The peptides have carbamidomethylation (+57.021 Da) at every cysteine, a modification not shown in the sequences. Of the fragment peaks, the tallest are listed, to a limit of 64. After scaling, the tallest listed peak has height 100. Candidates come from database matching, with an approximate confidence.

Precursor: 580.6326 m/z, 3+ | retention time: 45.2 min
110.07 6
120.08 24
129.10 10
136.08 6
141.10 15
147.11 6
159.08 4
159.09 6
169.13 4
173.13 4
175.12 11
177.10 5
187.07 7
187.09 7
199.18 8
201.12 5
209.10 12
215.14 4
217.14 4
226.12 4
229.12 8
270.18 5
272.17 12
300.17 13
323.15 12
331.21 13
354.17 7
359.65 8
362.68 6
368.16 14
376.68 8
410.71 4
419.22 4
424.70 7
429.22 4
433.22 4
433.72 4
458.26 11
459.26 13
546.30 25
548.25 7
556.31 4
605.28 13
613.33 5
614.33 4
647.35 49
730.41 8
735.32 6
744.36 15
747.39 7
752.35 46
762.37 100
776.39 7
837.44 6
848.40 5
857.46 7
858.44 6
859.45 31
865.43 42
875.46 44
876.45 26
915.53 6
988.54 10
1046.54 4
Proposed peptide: AHNPQGFLIDTSQGVR [99%]
PTMs: none; Formula: C75H118N24O24; Calculated mass: 1738.8751 Da; Precursor error: +0.5 ppm; Explained intensity: 65%; Bond coverage: 12 of 15; Source protein: Transmembrane emp24 domain-containing protein 6 (TMED6, Q8WW62); Protein positions: 88-103; Organism: Homo sapiens; Neutral mass: 1738.876 Da
Marked peaks: 175.12 [y1], 331.21 [y3], 459.26 [y4], 546.30 [y5], 647.35 [y6], 762.37 [y7], 875.46 [y8], 988.54 [y9], 209.10 [b2], 323.15 [b3], 548.25 [b5], 605.28 [b6], 752.35 [b7], 376.68 [b7++], 865.43 [b8], 433.22 [b8++], 744.36 [y7-H2O], 735.32 [b7-NH3], 368.16 [b7-NH3++], 848.40 [b8-NH3], 424.70 [b8-NH3++], 837.44 [a8], 201.12 [int(ID-CO)], 226.12 [int(PQ)], 229.12 [int(ID)], 110.07 [immonium H], 120.08 [immonium F], 433.72 [b8++ isotope]

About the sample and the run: The sample comes from Homo sapiens. Fragmentation used: HCD.